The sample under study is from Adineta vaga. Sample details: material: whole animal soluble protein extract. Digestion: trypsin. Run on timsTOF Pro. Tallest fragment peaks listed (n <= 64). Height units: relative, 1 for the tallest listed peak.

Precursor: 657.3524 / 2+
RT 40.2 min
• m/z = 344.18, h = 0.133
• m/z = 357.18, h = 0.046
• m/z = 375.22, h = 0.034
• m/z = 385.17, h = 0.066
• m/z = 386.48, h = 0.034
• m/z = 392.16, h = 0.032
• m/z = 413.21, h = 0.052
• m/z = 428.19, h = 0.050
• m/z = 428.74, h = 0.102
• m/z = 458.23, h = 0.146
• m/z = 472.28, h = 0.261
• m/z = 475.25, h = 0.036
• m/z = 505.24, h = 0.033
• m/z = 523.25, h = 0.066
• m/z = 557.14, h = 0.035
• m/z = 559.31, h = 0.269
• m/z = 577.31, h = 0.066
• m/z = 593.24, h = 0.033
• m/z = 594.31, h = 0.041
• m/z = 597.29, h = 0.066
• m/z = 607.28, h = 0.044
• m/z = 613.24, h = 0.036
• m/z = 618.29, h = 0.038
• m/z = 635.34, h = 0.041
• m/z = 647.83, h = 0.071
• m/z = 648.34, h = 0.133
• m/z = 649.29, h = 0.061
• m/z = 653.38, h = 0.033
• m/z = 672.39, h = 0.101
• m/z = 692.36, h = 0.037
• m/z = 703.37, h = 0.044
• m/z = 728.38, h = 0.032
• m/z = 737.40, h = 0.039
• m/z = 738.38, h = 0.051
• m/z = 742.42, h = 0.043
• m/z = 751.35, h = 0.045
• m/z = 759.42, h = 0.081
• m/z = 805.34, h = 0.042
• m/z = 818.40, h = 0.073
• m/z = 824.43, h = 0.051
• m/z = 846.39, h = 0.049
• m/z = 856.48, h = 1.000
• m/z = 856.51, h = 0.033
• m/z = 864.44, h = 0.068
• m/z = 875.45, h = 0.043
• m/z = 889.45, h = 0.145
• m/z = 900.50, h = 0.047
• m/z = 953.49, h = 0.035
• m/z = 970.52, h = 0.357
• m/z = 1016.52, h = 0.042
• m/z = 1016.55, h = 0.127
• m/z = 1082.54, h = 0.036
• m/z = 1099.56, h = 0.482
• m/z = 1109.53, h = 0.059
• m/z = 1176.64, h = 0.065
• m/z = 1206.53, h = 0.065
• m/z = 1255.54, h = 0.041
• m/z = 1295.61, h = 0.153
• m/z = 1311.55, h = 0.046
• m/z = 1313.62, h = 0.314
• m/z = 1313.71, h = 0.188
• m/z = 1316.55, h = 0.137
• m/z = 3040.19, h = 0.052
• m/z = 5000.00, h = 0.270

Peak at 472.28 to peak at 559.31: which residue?
Delta = 87.03; match: serine (S) (residue mass 87.03).

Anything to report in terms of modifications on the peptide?
No, there is none to report.

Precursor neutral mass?
1312.690 Da [(m/z − 1.00728) × 2].

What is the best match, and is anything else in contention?
TLENPSLSPIDK (confident)

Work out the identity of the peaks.
b3 at 344.18 | int. LEN at 357.18 | y3 at 375.22 | int. SPID at 413.21 | y8²⁺ at 428.74 | b4 at 458.23 | y4 at 472.28 | y5 at 559.31 | y6 at 672.39 | y7 at 759.42 | y8 at 856.48 | y9-NH3 at 953.49 | y9 at 970.52 | y10-NH3 at 1082.54 | y10 at 1099.56

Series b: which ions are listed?
b3 and b4.